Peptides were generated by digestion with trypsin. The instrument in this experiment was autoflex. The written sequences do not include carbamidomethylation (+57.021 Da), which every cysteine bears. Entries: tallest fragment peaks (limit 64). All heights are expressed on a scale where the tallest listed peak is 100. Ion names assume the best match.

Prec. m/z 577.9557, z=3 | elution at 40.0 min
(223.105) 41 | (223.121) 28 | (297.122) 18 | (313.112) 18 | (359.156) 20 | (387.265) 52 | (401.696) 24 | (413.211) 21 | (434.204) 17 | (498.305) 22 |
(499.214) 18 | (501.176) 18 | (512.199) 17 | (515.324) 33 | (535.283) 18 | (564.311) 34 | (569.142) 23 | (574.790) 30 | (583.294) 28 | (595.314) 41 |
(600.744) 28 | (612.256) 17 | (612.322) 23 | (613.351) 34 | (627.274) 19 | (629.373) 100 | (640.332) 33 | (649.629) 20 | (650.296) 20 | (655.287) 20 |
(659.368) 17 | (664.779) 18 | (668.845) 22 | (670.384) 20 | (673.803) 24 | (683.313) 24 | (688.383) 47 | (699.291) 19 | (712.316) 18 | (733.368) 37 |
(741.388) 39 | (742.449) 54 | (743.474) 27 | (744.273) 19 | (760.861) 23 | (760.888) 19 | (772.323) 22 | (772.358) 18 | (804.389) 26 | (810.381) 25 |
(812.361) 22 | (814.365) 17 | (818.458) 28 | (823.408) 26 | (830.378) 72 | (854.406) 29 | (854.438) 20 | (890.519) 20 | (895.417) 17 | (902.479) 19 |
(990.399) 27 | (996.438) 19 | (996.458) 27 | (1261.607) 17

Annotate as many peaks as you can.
{"629.373": "y5", "830.378": "b8", "742.449": "y6", "387.265": "y3", "223.105": "a2", "741.388": "y13²⁺", "515.324": "y4", "600.744": "b11-NH3²⁺", "990.399": "b9", "812.361": "b8-H2O", "668.845": "y11-NH3²⁺", "498.305": "y4-NH3", "359.156": "b7²⁺", "699.291": "b7-H2O", "902.479": "y7", "664.779": "b12-NH3²⁺"}

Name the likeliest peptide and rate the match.
1) SYGAHSNLCINQLVR [very high, 99%]